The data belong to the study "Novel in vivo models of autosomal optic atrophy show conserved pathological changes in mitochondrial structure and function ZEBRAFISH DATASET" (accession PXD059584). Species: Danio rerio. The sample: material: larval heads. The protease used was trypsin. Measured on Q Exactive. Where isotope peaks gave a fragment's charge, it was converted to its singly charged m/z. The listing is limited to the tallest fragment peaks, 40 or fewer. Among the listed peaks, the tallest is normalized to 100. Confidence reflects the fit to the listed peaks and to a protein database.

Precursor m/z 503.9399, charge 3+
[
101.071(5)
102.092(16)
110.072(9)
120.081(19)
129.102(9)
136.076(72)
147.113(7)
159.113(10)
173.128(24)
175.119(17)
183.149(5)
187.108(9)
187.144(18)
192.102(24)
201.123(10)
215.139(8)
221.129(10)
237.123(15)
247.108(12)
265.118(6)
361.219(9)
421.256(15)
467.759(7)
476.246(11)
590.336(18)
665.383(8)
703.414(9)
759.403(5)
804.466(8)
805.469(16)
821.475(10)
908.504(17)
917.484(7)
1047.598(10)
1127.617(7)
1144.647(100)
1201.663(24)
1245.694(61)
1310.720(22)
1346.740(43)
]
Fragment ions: imm. F at 120.08 | imm. Y at 136.08 | y1+ at 175.12 | a2+ at 237.12 | b2-H2O+ at 247.11 | b2+ at 265.12 | y3+ at 421.26 | y7++ at 467.76 | y6+ at 805.47 | y7-NH3+ at 917.48 | y8+ at 1047.60 | y9-NH3+ at 1127.62 | y9+ at 1144.65 | y10+ at 1245.69 | y11+ at 1346.74
Interpretation: YTTPIERIDFVR
Match confidence: secure, 99%
PTMs: none | Chemical formula: C69H108N18O20 | Theoretical neutral mass: 1508.7987 Da | Error: -0.6 ppm | Share of listed intensity explained: 57% | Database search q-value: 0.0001 | Protein match: Nebulin isoform X1 (neb, A0AC58GGB3) | Neutral mass: 1508.798 Da